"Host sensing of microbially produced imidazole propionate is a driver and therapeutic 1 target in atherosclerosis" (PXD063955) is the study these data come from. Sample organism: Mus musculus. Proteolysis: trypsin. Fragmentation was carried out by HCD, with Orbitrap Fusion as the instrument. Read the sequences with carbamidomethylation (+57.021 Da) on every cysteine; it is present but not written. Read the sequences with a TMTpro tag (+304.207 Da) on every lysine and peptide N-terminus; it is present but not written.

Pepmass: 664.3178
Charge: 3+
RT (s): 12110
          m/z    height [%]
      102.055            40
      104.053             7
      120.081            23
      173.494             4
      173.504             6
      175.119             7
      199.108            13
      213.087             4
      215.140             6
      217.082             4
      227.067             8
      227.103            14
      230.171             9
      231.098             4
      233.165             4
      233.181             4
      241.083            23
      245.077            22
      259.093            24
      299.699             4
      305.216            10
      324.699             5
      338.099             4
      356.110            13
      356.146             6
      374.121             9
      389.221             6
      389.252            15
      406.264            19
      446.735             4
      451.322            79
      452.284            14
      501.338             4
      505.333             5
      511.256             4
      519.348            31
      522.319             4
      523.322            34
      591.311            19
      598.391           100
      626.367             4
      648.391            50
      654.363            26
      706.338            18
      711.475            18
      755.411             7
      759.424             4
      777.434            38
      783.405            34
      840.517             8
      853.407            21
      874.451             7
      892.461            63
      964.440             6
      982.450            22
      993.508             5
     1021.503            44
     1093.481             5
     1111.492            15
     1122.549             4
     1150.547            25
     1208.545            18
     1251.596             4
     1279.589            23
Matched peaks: y(1) at 175.119 | y(3) at 389.252 | y(5) at 591.311 | y(6) at 706.338 | y(7) at 853.407 | y(8) at 982.450 | y(9) at 1111.492 | y(10) at 1208.545 | b(1) at 452.284 | b(2) at 523.322 | b(3) at 654.363 | b(4) at 783.405 | y(8)-18 at 964.440 | y(9)-18 at 1093.481 | a(3) at 626.367 | a(4) at 755.411 | internal EPE at 356.146 | Imm-E at 102.055 | Imm-M at 104.053 | Imm-F at 120.081 | tag ion at 305.216
Top candidate: FAMEPEEFDSDTLR
ID confidence: 0.99
Modifications: only the fixed ones | Elemental formula: C81[13C]7H132N18[15N]2O30S | Error: +0.1 ppm | Share of listed intensity explained: 32% | Cleavages seen: 11 of 13 | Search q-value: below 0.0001 | Source protein: Protein disulfide-isomerase A4 (Pdia4, P08003) | Precursor neutral mass: 1989.932 Da | Order not shown by the fragments: S10-D11, T12-L13
Further peaks fit a co-eluting peptide: TLEEDEEELFK [z=3] - y(1) at 451.322 | b(2) at 519.348 | y(2) at 598.391 | b(3) at 648.391 | y(3) at 711.475 | b(4) at 777.434 | y(4) at 840.517 | b(5) at 892.461 | b(6) at 1021.503 | b(7) at 1150.547 | b(8) at 1279.589